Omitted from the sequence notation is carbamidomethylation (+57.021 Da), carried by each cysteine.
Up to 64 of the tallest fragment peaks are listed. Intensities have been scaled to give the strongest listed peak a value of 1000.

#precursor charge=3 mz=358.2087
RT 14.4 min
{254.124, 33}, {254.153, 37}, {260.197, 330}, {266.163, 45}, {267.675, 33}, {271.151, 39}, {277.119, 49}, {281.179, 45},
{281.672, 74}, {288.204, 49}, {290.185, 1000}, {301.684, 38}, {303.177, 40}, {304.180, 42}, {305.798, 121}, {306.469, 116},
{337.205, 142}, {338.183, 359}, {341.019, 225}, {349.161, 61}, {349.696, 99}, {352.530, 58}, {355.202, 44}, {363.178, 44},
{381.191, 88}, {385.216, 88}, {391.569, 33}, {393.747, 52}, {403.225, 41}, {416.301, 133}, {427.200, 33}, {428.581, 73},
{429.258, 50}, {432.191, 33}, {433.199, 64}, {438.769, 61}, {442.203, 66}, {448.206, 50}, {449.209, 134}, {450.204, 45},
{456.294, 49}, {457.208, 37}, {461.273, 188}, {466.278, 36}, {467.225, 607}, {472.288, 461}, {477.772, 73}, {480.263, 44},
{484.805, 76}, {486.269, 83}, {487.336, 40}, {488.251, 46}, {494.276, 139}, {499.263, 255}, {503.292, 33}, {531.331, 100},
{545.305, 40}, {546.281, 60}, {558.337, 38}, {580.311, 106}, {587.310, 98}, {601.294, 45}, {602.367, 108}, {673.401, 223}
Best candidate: TNALAADLRK 0.90
Modifications: none; Mass error: +0.6 ppm; Explained intensity: 14%; Bonds covered: 6 of 9; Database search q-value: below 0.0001; From protein: Proline--tRNA ligase (proS, Q1CXV1); Location: 315-324
Ions assigned: 266.163 y4++ | 301.684 y5++ | 337.205 y6++ | 352.530 precursor-NH3+++ | 393.747 y7++ | 416.301 y3+ | 429.258 y8++ | 477.772 y9-NH3++ | 531.331 y4+ | 602.367 y5+ | 673.401 y6+
Looks chimeric with: HKDLLEYR (3+, m/z 358.53): 338.183 y2+ | 381.191 b3+ | 467.225 y3+ | 494.276 b4+ | 580.311 y4+

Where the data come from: Taxonomy: Myxococcus xanthus DK 1622. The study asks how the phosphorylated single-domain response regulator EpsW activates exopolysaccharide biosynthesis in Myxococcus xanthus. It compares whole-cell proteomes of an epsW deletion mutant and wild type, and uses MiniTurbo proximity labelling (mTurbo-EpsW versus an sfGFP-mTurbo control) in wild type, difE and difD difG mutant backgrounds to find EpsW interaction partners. Sample conditions: strain: DK1622 background; material: cells. The enzyme used for digestion was trypsin. Run on Orbitrap Exploris 480, fragmented with HCD.